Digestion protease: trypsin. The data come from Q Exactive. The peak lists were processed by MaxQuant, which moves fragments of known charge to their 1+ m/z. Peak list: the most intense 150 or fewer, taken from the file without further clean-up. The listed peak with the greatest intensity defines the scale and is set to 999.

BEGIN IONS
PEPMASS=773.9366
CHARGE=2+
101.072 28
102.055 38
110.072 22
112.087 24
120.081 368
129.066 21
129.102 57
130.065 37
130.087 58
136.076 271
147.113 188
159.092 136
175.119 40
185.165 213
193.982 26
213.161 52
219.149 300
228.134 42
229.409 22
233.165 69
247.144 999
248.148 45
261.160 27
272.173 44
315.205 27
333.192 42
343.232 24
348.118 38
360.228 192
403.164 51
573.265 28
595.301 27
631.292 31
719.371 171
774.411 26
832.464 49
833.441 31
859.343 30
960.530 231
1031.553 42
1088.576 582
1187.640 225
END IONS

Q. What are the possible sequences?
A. {"VFIVGAGALGC(cam)ELIK": "99%"}

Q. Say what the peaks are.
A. int(GA-CO) at 101.072; immonium E at 102.055; immonium F at 120.081; int(GA) at 129.066; y1-H2O at 129.102; y1-NH3 at 130.087; y1 at 147.113; int(IV-CO) at 185.165; int(IV) at 213.161; a2 at 219.149; int(VGA) at 228.134; int(FI-CO) at 233.165; b2 at 247.144; b2 M+1 at 248.148; int(FI) at 261.160; b3 at 360.228; int(C(cam)EL) at 403.164; y6 at 719.371; y7 at 832.464; y9 at 960.530; y10 at 1031.553; y11 at 1088.576; y12 at 1187.640

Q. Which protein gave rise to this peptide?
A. Ubiquitin-activating enzyme E1, putative (Tb08.26A17.680, Q57XC5), residues 456 to 470.

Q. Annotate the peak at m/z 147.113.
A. m/z 147.113 is y1: the last residue (K), charge 1+.